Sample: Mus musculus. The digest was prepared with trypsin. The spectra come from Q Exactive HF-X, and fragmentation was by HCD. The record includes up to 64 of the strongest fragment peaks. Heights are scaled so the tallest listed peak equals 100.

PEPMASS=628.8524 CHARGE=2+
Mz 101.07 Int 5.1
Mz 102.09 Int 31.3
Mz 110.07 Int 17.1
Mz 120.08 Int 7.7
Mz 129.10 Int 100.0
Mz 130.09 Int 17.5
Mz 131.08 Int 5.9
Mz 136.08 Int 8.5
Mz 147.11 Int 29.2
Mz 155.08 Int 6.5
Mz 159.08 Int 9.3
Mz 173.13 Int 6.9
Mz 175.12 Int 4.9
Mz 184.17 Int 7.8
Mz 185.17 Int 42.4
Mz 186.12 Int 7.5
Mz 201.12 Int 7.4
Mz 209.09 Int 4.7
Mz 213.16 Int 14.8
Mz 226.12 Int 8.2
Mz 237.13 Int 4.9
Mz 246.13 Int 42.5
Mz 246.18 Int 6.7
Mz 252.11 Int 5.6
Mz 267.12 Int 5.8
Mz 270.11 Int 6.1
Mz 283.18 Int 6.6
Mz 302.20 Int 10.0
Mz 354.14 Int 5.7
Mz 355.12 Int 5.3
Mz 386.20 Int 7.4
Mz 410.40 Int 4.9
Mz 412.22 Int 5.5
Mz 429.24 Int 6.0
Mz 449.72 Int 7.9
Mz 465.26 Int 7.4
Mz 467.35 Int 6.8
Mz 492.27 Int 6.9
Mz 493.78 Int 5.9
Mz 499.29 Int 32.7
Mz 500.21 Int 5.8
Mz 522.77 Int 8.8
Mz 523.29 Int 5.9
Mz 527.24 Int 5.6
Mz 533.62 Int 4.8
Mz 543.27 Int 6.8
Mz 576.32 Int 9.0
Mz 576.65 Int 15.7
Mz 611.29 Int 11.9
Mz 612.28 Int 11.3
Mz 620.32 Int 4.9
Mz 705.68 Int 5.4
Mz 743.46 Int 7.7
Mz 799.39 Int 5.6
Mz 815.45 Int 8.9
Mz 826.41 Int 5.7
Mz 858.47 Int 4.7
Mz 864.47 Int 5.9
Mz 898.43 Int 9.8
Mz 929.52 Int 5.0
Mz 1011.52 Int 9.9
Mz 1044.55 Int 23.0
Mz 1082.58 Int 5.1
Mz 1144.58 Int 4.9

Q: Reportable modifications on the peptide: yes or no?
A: No modification to report.

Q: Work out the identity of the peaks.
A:
147.11 y1 +K
246.18 y2 +V
743.46 y6
858.47 y7 +D
929.52 y8 +A
465.26 y8(2+)
1044.55 y9 +D
522.77 y9(2+)
213.16 b2 +LV
898.43 b8
449.72 b8(2+)
1011.52 b9 +L
129.10 y1-18
130.09 y1-17
185.17 a2

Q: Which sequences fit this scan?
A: LVDADNRNLVK [secure]

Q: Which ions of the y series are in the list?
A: y1, y2, y6, y7, y8 and y9.

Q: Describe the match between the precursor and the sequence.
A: m/z calculated: 628.8515. Resulting error: +1.4 ppm.